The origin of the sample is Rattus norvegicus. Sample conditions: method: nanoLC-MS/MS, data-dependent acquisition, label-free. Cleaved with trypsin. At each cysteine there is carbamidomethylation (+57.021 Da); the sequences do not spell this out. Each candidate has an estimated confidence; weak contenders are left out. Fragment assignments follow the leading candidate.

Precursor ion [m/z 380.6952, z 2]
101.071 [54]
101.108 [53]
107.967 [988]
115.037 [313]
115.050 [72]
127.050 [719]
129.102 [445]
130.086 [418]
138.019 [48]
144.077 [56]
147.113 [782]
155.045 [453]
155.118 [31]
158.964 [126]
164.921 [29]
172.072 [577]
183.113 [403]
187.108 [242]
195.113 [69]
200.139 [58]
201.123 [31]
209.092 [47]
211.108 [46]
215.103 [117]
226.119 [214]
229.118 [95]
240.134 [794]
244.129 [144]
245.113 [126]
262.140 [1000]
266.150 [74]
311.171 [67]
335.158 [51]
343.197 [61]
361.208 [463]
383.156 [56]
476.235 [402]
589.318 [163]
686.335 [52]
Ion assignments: [(101.11, "K immonium"), (129.10, "y1-H2O"), (130.09, "y1-NH3"), (144.08, "a2"), (147.11, "y1"), (155.05, "b2-NH3"), (172.07, "b2"), (187.11, "internal-DV-CO"), (201.12, "internal-LD-CO"), (215.10, "internal-DV"), (229.12, "internal-LD"), (244.13, "y2-H2O"), (245.11, "y2-NH3"), (262.14, "y2"), (343.20, "y3-H2O"), (361.21, "y3"), (383.16, "b4-NH3"), (476.24, "y4"), (589.32, "y5"), (686.34, "y6-NH3")]
Proposed peptides:
  GNLDVDK, 0.90
Bonds covered: 5 of 6
Precursor neutral mass: 759.376 Da
Residues the ladder does not order: G1-N2